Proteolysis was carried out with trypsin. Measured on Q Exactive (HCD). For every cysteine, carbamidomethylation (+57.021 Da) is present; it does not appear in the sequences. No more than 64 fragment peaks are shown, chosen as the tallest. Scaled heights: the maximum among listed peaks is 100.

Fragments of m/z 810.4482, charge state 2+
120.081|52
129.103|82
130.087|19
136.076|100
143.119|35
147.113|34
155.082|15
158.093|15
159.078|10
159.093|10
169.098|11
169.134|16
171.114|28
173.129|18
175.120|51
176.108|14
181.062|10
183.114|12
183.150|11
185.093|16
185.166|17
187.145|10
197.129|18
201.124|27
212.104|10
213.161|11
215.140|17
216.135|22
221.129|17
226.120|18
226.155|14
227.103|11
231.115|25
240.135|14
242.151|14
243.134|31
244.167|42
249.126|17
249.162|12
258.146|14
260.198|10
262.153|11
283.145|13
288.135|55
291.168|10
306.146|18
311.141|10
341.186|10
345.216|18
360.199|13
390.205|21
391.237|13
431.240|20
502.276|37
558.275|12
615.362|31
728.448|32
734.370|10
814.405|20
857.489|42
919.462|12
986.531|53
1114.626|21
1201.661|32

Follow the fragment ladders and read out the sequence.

The precursor appears at m/z 810.4482 with charge 2+; its neutral mass is 1618.882 Da.

y series, reading in from the C-terminus, initial value water plus a proton (19.018):
y1 175.120: +156.102 = R
y? 360.199: +185.079 = a gap that could be A + N, or G + Q
y? 431.240: +71.041 = A
y? 502.276: +71.036 = A
y? 615.362: +113.086 = L/I
y? 728.448: +113.086 = L/I
y? 857.489: +129.041 = E
y? 986.531: +129.042 = E
y? 1114.626: +128.095 = K
y? 1201.661: +87.035 = S
Whole peptide (MH+) minus the last y ion: 418.23 = unidentified residues

Here is the b series, read from the N-terminus and starting from a proton (1.007):
b2 249.126: +248.119 = a gap that could be F + T
b3 306.146: +57.020 = G

Across the two ladders, b 306.146 to the complement of y 1201.661: 113.09 = L/I

Reading, N- to C-terminus: <248.119>GLSKEELLAA<185.079>R (unresolved stretches are given as masses). Any L could be I.

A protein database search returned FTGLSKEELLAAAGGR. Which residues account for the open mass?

248.119: FT, 248.116 by calculation
185.079: AGG, 185.080 by calculation
Whole peptide: calculated 1618.868 Da, measured 1618.882.

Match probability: 99%
Matched peaks:
F immonium 120.081
y1-NH3 158.093
y1 175.120
a2 221.129
b2-H2O 231.115
int GLS-H2O 240.135
b2 249.126
int GLS 258.146
b3-H2O 288.135
b3 306.146
y4 360.199
y5 431.240
y6 502.276
y7 615.362
y8 728.448
y9 857.489
y10 986.531
y11 1114.626
y12 1201.661